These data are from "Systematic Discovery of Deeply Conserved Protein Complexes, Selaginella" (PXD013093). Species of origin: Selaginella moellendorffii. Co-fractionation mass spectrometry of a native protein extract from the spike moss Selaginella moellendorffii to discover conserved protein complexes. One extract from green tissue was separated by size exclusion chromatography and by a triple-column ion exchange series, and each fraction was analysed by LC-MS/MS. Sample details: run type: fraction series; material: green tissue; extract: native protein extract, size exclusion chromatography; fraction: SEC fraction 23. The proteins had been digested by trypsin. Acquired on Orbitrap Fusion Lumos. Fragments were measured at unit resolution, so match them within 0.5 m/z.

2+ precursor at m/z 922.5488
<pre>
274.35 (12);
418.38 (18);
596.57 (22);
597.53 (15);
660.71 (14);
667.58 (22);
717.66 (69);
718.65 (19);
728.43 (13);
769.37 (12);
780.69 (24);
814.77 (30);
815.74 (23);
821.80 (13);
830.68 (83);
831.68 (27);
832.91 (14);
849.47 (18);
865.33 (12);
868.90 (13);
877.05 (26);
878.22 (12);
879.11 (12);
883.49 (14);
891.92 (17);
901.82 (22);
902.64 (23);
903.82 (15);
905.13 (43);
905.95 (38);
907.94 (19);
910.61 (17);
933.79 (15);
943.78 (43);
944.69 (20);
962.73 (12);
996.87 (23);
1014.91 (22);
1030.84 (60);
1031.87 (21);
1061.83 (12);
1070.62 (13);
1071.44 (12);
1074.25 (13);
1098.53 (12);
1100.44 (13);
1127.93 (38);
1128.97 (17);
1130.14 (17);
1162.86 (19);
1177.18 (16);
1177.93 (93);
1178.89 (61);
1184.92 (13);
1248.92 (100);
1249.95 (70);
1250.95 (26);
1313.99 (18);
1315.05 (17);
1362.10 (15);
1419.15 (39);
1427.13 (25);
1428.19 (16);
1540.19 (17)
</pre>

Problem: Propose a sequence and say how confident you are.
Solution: LAQLGIAFSIIGELITGK (very strong, 99%)

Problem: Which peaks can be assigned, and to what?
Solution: y4 at 418.38, b6 at 596.57, y6 at 660.71, b7 at 667.58, y7 at 717.66, y7 13C at 718.65, b8 at 814.77, y8 at 830.68, y8 13C at 831.68, b9 at 901.82, y9 at 943.78, y9 13C at 944.69, b10-H2O at 996.87, b10 at 1014.91, y10 at 1030.84, y10 13C at 1031.87, b11 at 1127.93, b11 13C at 1128.97, y11 at 1177.93, y11 13C at 1178.89, b12 at 1184.92, y12 at 1248.92, y12 13C at 1249.95, b13 at 1313.99, b13 13C at 1315.05, y13 at 1362.10, y14 at 1419.15, b14 at 1427.13, b14 13C at 1428.19, b15 at 1540.19